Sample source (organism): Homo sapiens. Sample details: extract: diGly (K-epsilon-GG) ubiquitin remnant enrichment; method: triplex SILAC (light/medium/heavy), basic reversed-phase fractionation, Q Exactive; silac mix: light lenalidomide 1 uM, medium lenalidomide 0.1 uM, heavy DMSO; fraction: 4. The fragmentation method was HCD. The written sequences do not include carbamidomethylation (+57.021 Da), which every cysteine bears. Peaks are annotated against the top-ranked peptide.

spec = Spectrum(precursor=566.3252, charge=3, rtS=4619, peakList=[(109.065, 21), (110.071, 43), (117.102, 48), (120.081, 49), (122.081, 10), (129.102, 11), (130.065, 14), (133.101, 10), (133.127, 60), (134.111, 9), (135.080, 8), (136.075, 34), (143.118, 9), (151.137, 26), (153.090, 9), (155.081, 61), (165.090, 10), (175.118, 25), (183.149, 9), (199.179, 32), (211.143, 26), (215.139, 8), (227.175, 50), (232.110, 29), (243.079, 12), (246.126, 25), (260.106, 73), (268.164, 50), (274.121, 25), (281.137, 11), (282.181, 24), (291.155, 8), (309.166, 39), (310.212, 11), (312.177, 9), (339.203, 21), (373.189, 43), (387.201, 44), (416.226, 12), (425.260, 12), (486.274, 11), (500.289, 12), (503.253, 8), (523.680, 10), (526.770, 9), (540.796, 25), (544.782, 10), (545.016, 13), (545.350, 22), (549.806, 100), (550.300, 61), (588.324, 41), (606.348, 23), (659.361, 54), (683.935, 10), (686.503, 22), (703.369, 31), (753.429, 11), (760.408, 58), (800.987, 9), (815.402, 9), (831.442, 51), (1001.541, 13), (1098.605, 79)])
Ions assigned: 110.071: Imm-H | 136.075: Imm-Y | 155.081: internal PG | 175.118: y1 | 183.149: internal IP-CO | 199.179: internal LL-CO | 211.143: internal IP | 227.175: internal LL | 232.110: a2 | 246.126: internal CL-CO | 260.106: b2 | 268.164: internal IPG | 274.121: internal CL | 312.177: y2 | 339.203: internal PGLA | 373.189: b3 | 416.226: y7++ | 425.260: y3 | 486.274: b4 | 500.289: internal CLLI | 540.796: y10-H2O++ | 549.806: y10++ | 588.324: y4 | 606.348: y11++ | 659.361: y5 | 753.429: b7 | 760.408: y6 | 831.442: y7 | 1001.541: y9 | 1098.605: y10
Matches:
  VCLLIPGLATAYIHR (0.99)
Modified residues: only the fixed ones | Chemical formula: C78H129N21O19S | Monoisotopic mass: 1695.9494 Da | Precursor mass error: +2.6 ppm | Bonds covered: 13 of 14 | Protein's organism: Homo sapiens | Order taken from the database: V1-C2